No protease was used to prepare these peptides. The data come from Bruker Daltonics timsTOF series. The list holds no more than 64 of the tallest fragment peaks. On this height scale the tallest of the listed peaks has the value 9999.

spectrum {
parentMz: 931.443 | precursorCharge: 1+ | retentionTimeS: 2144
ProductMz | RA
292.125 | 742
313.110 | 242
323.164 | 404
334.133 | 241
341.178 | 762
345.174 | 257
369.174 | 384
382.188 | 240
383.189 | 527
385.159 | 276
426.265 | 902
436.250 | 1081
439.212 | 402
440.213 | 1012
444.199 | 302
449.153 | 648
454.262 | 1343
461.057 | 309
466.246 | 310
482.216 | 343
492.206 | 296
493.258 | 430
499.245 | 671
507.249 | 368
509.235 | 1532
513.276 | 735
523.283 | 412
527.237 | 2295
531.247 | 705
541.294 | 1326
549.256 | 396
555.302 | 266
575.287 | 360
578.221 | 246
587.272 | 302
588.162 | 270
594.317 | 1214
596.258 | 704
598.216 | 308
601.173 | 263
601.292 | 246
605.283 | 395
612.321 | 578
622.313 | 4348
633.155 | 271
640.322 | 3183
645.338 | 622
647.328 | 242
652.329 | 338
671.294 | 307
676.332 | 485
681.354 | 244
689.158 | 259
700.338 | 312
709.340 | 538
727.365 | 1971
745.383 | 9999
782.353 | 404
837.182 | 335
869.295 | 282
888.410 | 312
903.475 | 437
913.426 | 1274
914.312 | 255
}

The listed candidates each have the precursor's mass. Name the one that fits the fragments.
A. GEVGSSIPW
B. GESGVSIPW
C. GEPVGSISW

Option C: GEPVGSISW. Matches (b and y ions) = 2 for A, 2 for B and 8 for C.

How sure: secure
Fragment ions: 292.125 y2+ | 341.178 internal PVGS | 345.174 internal GSIS | 383.189 b4+ | 440.213 b5+ | 454.262 internal PVGSI | 499.245 a6+ | 509.235 b6-H2O+ | 527.237 b6+ | 531.247 y5-H2O+ | 541.294 internal PVGSIS | 549.256 y5+ | 612.321 a7+ | 622.313 b7-H2O+ | 640.322 b7+ | 709.340 b8-H2O+ | 727.365 b8+ | 745.383 y7+ | 913.426 p-H2O+